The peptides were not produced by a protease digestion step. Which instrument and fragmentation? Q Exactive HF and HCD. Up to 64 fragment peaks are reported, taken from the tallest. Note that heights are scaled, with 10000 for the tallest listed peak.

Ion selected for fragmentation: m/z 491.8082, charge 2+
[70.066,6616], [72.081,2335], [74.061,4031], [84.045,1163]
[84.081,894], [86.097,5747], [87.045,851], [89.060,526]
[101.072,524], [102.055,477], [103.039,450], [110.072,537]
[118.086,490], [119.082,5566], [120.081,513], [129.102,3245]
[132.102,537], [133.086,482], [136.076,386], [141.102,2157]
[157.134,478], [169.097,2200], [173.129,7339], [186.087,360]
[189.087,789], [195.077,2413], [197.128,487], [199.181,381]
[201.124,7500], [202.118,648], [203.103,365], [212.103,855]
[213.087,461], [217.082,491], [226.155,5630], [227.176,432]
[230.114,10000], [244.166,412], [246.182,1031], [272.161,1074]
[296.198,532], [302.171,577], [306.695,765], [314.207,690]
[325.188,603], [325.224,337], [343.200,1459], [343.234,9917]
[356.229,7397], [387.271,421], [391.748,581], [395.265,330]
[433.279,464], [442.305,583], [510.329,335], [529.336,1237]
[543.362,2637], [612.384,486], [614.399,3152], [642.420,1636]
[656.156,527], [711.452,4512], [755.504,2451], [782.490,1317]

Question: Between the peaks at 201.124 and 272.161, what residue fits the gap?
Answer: Peak-to-peak difference 71.037; matches alanine (A), residue mass 71.037.

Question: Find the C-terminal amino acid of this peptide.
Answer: V, that is, valine.

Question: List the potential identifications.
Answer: SLAPAGVIRV (prob. 99%)

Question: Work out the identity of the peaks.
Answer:
* 70.066 = Imm-P
* 72.081 = Imm-V
* 86.097 = Imm-L/I
* 118.086 = y1
* 141.102 = internal AP-CO
* 169.097 = internal AP
* 173.129 = a2
* 201.124 = b2
* 244.166 = a3
* 272.161 = b3
* 325.188 = internal PAGV
* 356.229 = y7++
* 387.271 = y3
* 391.748 = y8++
* 543.362 = y5
* 614.399 = y6
* 711.452 = y7
* 782.490 = y8

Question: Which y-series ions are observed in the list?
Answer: y1, y3, y5, y6, y7 and y8.